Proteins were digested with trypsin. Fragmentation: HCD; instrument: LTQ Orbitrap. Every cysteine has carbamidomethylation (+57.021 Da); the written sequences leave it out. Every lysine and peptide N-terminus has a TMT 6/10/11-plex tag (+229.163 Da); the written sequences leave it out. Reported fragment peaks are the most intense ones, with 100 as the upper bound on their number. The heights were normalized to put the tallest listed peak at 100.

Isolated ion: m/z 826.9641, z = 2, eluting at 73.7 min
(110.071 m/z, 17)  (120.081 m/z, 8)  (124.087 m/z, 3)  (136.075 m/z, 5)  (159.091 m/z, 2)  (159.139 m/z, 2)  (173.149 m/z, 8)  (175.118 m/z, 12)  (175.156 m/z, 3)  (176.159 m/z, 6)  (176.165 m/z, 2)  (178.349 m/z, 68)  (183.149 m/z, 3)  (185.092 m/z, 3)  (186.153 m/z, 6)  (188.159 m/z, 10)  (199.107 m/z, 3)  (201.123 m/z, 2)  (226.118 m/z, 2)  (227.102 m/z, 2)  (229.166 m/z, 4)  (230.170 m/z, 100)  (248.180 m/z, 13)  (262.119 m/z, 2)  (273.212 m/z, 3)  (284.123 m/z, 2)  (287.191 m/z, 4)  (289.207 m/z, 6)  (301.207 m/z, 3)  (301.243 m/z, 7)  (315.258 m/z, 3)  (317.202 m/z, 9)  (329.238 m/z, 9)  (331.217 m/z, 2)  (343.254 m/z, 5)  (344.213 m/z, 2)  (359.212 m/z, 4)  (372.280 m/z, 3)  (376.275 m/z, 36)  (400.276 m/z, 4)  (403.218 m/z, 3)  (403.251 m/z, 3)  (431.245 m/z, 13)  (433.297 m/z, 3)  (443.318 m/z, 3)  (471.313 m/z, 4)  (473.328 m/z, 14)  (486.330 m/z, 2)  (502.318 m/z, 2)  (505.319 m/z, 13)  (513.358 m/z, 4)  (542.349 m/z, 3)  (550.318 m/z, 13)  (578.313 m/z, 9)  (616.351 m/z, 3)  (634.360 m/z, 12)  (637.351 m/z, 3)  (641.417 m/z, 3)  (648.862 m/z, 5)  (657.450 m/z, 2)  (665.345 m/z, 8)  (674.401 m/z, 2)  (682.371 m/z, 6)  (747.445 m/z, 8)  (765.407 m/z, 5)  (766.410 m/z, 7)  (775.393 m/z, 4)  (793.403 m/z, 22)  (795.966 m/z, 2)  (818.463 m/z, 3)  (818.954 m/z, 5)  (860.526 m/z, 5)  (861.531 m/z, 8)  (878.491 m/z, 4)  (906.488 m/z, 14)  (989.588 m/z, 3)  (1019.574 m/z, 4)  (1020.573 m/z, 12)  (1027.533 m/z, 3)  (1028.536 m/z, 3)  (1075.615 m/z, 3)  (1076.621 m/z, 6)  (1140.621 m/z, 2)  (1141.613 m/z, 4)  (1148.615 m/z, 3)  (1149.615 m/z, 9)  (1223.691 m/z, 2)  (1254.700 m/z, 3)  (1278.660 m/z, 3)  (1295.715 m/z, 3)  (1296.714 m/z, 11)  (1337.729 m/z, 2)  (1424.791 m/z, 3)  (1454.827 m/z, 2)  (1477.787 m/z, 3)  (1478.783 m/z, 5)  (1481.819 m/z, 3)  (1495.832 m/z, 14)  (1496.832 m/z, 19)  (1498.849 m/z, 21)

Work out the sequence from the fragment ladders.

Precursor m/z 826.9641 at 2+ works out to 1651.914 Da neutral mass.

With water plus a proton (19.018) as the starting point, the y ladder from the C-terminus reads:
y1 376.275: +357.257 = K(+229.16)
y2 505.319: +129.044 = E
y3 634.360: +129.041 = E
y4 747.445: +113.085 = L/I
y5 860.526: +113.081 = L/I
y7 1075.615: +215.089 = tentatively N + T, or Q + S, order unknown
Last y ion to whole peptide (MH+): 577.31 = unidentified residues

b ions, from the N-terminus, starting at a proton (1.007):
b1 317.202: +316.195 = S with the terminal +229.16
b2 431.245: +114.043 = N
b3 578.313: +147.068 = F
b4 665.345: +87.032 = S
b5 793.403: +128.058 = Q
b6 906.488: +113.085 = L/I
b7 1019.574: +113.086 = L/I
b8 1148.615: +129.041 = E
The gap from the last b ion to the whole peptide (MH+, less water) is 486.30, which corresponds to tentatively E + K(+229.16), order unknown

The matched sequence, SNFSQLLEEK, has a theoretical mass of 1651.919 Da. Telling L from I takes more than these masses.

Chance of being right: 99%
Ions assigned: 120.08 imm F, 230.17 intact tag, 289.21 a1, 317.20 b1, 376.28 y1, 403.25 a2, 431.25 b2, 505.32 y2, 550.32 a3, 578.31 b3, 616.35 y3-H2O, 634.36 y3, 637.35 a4, 665.35 b4, 747.45 y4, 765.41 a5, 775.39 b5-H2O, 793.40 b5, 860.53 y5, 878.49 a6, 906.49 b6, 1019.57 b7, 1075.62 y7, 1148.62 b8